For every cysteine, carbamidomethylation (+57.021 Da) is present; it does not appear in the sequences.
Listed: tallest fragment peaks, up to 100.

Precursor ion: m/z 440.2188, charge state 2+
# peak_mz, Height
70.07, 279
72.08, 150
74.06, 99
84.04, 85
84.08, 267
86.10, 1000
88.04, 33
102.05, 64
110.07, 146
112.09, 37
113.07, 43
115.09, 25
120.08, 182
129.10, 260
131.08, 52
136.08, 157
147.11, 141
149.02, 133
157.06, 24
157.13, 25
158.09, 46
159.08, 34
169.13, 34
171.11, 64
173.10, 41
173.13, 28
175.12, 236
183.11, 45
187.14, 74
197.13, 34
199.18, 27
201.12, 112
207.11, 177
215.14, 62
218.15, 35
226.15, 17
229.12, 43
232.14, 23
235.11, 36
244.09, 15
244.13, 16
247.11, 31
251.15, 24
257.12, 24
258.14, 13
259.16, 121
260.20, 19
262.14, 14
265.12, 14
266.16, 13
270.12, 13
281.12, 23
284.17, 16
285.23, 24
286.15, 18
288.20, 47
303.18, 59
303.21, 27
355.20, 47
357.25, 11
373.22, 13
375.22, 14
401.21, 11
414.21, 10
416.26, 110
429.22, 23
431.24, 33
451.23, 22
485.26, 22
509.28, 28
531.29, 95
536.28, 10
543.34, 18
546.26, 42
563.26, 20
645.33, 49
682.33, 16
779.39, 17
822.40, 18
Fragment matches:
  72.08 imm. V
  84.04 imm. Q-NH3
  88.04 imm. D
  112.09 imm. R-NH3
  120.08 imm. F
  158.09 y1-NH3
  175.12 y1
  207.11 a2
  232.14 y2
  235.11 b2
  265.12 y5-NH3++
  286.15 y3-NH3
  303.18 y3
  414.21 y4-NH3
  431.24 y4
  546.26 y5
  645.33 y6
Peptide candidates:
1) SFVDQAGR, 0.99
Mods: none | Chemical formula: C37H58N12O13 | Theoretical neutral mass: 878.4246 Da | Error: -1.8 ppm | Explained intensity: 22% | Bonds covered: 6 of 7 | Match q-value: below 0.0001 | Organism: Schistosoma mansoni

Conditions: The sample comes from Schistosoma mansoni. Cleavage enzyme: trypsin.